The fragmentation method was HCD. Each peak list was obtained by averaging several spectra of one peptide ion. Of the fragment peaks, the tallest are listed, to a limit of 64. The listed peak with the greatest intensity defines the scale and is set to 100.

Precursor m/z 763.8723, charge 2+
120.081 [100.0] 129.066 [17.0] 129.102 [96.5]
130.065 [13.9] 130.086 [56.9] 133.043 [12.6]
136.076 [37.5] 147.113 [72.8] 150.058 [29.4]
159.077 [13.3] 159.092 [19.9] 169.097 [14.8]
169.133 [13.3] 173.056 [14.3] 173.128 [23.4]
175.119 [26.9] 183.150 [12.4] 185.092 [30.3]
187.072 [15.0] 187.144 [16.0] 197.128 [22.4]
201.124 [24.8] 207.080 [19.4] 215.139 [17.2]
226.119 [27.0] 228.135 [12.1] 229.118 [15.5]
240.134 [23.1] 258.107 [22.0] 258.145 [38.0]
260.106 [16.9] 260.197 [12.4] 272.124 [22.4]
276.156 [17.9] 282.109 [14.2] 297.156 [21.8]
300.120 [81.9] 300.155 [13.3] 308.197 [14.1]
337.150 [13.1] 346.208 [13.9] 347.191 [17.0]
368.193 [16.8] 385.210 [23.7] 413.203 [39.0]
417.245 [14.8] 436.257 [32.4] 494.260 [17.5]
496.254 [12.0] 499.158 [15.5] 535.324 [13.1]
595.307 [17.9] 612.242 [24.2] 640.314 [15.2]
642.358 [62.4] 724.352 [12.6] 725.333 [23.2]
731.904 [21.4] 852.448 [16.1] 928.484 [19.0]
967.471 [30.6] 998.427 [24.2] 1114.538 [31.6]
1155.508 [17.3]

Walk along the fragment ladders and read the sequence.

With m/z 763.8723 and charge 2+, the precursor has a neutral mass of 1525.730 Da.

y ions, from the C-terminus, starting at water plus a proton (19.018):
y1 147.113: +128.095 = K
y2 276.156: +129.043 = E
y3 347.191: +71.035 = A
y4 494.260: +147.069 = F
y5 595.307: +101.047 = T
y6 724.352: +129.045 = E
y7 852.448: +128.096 = K
y8 967.471: +115.023 = D
y9 1114.538: +147.067 = F
What remains between the final y ion and the whole peptide (MH+)? 412.20 = an unread stretch

b ions: N-terminus first, starting mass one proton (1.007):
b2 185.092: +184.085 = possibly P + S
b3 300.120: +115.028 = D
b4 413.203: +113.083 = L/I

Together the steps give (184.085 Da)DLFDKETFAEK, with each open stretch written as its mass. Each L may be isoleucine.

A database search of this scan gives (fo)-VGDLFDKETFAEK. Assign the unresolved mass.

- (fo)-VG: calculated 184.085, observed 184.085
The peptide's calculated mass is 1525.730 Da.

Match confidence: confident
Explained peaks:
120.081 immonium F
129.102 y1-H2O
130.086 y1-NH3
147.113 y1
185.092 b2
258.145 y2-H2O
272.124 a3
276.156 y2
282.109 b3-H2O
300.120 b3
347.191 y3
385.210 a4
413.203 b4
494.260 y4
595.307 y5
724.352 y6
852.448 y7
967.471 y8
1114.538 y9